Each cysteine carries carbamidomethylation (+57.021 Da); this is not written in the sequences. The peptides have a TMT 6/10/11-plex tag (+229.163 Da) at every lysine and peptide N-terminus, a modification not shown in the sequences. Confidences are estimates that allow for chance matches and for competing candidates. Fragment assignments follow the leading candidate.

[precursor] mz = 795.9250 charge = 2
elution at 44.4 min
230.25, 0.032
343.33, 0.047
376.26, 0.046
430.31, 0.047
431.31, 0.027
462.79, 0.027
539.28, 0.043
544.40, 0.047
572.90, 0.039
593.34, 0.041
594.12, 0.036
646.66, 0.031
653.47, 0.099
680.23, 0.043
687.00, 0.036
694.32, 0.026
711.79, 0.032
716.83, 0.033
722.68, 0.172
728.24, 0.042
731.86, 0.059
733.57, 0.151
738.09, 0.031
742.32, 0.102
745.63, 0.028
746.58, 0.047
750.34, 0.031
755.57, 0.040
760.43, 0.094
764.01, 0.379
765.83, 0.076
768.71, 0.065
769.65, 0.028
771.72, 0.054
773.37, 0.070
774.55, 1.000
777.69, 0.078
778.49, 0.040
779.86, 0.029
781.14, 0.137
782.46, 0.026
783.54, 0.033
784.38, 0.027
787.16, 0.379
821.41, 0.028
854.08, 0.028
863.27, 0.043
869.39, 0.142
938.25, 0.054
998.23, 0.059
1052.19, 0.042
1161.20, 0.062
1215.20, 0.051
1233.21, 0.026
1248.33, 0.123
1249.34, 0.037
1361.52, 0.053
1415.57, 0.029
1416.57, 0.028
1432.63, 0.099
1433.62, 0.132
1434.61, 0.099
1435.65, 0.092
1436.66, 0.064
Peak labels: y1 at 376.26, y2 at 539.28, y3 at 653.47, y5 at 869.39, y6 at 998.23, y8 at 1248.33, b3 at 593.34, b6 at 938.25, b7 at 1052.19, b8 at 1215.20, a5 at 781.14, prec-H2O^2 at 787.16, y8 M+1 at 1249.34
Match: LSYESENYK, 0.99
Modifications: only the fixed ones; Error: +0.7 ppm; Explained intensity: 24%; Bonds covered: 6 of 8; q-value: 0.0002; Precursor neutral mass: 1589.835 Da

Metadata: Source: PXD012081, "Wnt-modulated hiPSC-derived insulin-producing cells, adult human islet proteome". Sample: Homo sapiens. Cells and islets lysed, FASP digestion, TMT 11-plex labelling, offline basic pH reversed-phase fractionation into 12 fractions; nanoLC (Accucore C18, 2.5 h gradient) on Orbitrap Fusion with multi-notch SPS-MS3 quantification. Conditions of this sample: run type: fraction series; material: hiPSC-derived pancreatic endocrine cells and adult pancreatic islets (mixed in TMT pool); extract: basic pH reversed-phase peptide fraction. Proteolysis: trypsin. The spectra come from Orbitrap Fusion, and fragmentation was by CID. Fragment m/z values are accurate only to about 0.5.